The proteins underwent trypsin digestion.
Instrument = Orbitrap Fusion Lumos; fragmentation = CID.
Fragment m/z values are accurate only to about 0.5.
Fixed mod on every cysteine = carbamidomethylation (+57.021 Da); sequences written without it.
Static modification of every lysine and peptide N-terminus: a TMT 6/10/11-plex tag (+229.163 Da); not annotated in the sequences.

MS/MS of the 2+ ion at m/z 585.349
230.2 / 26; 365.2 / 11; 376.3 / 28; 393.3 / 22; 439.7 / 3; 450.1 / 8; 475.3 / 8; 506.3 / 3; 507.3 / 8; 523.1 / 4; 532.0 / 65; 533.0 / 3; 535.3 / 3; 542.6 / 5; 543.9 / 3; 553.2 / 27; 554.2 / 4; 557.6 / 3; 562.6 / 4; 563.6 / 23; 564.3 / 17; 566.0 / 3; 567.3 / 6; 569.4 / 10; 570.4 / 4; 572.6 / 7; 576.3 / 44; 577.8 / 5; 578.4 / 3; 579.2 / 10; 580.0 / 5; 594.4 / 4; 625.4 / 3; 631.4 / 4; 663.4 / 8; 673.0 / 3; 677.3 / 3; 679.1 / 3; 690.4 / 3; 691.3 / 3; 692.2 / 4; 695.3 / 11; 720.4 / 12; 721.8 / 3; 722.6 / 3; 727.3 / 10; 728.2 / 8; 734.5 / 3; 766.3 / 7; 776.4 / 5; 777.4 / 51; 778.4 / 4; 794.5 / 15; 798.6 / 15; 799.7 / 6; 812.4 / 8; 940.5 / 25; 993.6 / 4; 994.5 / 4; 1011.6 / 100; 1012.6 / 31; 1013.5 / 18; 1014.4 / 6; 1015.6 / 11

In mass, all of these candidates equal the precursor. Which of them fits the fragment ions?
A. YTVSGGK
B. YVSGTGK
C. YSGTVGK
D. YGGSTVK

Chosen: D (YGGSTVK).

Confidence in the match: 99%
Fragment matches:
ion	m/z
y6	777.4
y1	376.3
b1	393.3
b6	794.5
y5	720.4
b5	695.3
a1	365.2
y2	475.3
b3	507.3
b2	450.1
y4	663.4
b6-H2O	776.4
b4	594.4
y6 13C	778.4
b5-H2O	677.3